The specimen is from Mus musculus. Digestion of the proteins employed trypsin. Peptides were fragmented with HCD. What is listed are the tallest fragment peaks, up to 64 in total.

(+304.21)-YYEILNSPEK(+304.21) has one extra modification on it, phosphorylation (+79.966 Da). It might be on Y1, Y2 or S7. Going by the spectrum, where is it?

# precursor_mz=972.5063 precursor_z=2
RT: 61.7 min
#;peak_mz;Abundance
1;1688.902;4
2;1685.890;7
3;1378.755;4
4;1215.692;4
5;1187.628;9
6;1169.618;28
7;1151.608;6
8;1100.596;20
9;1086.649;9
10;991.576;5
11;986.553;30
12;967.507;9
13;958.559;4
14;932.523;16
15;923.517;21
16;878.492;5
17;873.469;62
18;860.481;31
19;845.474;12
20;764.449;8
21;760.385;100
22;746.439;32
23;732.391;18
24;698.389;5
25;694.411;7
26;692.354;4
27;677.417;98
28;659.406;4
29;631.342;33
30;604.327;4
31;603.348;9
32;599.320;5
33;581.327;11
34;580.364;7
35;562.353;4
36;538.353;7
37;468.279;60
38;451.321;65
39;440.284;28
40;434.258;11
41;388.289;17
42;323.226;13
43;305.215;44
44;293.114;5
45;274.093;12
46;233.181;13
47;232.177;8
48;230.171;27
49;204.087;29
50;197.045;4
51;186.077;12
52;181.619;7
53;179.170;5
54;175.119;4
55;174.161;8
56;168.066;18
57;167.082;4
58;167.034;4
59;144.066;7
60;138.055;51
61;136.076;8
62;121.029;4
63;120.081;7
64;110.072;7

There is a fit between b2 at 631.342, b3 at 760.385 and b4 at 873.469 and S7, and none between b2 at 631.342, b3 at 760.385 and b4 at 873.469 and Y2. The modification must be on S7, not on Y1, to fit b1 at 468.279, b3 at 760.385 and b4 at 873.469. site: S7 | peptide: (+304.21)-YYEILNS(+79.97)PEK(+304.21).

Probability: 99%
Ions assigned:
136.076	immonium Y
293.114	internal-YE
305.215	intact tag
440.284	a1
451.321	y1
468.279	b1
562.353	y2-H2O
580.364	y2
603.348	a2
631.342	b2
659.406	y3-H2O
677.417	y3
732.391	a3
746.439	y4-H3PO4
760.385	b3
845.474	a4
860.481	y5-H3PO4
873.469	b4
923.517	parent-H3PO4++
958.559	a5
986.553	b5
1086.649	y7-H3PO4
1100.596	b6
1169.618	b7-H3PO4
1215.692	y8-H3PO4
1378.755	y9-H3PO4